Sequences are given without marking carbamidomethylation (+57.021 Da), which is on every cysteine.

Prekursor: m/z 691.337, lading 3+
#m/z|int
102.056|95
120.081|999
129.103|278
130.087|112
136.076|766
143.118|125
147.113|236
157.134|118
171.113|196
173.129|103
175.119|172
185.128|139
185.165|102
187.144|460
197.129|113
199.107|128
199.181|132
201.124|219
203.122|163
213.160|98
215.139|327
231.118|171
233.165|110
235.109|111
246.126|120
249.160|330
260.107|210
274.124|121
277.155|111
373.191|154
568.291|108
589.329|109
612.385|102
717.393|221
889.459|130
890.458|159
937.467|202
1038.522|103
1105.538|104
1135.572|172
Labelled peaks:
| m/z | ion |
|---|---|
| 120.081 | imm(F) |
| 136.076 | imm(Y) |
| 129.103 | y1-H2O+ |
| 147.113 | y1+ |
| 717.393 | y8+ |
| 201.124 | y2-NH3+ |
| 260.107 | b2+ |
| 937.467 | y10+ |
| 171.113 | internal AV |
| 1135.572 | y12+ |
| 373.191 | b3+ |
| 199.107 | internal PT |
| 143.118 | internal AV-CO |
| 274.124 | internal CL |
| 246.126 | internal CL-CO |
| 130.087 | y1-NH3+ |
| 589.329 | y6+ |
| 568.291 | y12++ |
| 1038.522 | y11+ |
Proposed peptides:
1. VCLISCGFPTGYGAAVNSAK: 90%
Calculated mass: 2070.9867 Da | Cleavages seen: 8 of 19 | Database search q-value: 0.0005 | Protein: Alcohol dehydrogenase 6A (class V) (Adh6a, E9Q5Z6) | Position in protein: 170-189 | Protein's organism: Mus musculus | Observed mass: 2070.989 Da

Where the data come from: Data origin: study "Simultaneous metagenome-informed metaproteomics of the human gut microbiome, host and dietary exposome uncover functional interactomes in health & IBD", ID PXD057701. Species in the dataset: Homo sapiens and Mus musculus. Stool lysed in 5% SDS, S-trap tryptic digestion, Oasis HLB cleanup; nanoUPLC HSS T3 C18, 155 min gradient; Q Exactive HF-X data-dependent Top10 label-free acquisition. Cleaved with trypsin. Note that fragmentation was by HCD.